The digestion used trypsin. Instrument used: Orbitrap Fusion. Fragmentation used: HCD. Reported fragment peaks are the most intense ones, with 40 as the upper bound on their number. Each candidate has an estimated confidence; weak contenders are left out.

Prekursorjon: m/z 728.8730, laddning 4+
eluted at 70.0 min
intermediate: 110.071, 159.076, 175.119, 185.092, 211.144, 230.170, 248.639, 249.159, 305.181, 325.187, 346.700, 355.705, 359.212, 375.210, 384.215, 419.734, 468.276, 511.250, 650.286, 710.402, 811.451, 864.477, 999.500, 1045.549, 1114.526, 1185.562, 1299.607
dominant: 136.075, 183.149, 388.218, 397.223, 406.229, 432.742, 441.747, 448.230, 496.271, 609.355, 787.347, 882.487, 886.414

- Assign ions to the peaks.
  b2 496.271, b5-H2O++ 397.223, imm Y 136.075, b6-H2O++ 432.742, y6 787.347, y7 886.414, y3 448.230, b3 609.355, internal PL-CO 183.149, b5++ 406.229, b6 882.487, b6++ 441.747, b4++ 355.705, y5 650.286, b4-H2O++ 346.700, y11 1299.607, y8 999.500, y9 1114.526, imm H 110.071, b3++ 305.181, y10 1185.562, b7 1045.549, b1 359.212, whole tag 230.170, internal PLN 325.187, internal PLNAD 511.250, internal SP 185.092, y1 175.119, b4 710.402, b2++ 248.639, internal PL 211.144, b5 811.451, a2 468.276, internal TG 159.076

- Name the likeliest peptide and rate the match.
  {"(tmt)-EHITTAYITGSPLNADIVHSDWSR": "99%"}